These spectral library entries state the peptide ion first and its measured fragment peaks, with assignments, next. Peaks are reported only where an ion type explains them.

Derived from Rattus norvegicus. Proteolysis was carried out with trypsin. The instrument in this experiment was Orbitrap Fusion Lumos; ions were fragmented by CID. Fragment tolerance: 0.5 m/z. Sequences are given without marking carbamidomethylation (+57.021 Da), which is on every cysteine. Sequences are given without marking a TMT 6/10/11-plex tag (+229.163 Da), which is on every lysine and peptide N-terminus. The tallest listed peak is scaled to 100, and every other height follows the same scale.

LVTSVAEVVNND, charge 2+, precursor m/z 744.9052
ion at 362.19, 31 y3
ion at 442.33, 10 b2
ion at 461.18, 26 y4
ion at 560.32, 20 y5
ion at 729.33, 55 b5
ion at 736.13, 100 precursor-H2O 2+
ion at 760.42, 14 y7
ion at 800.47, 22 b6
ion at 929.53, 46 b7
ion at 1028.57, 92 b8
ion at 1127.68, 94 b9
Confidence: firm, 99%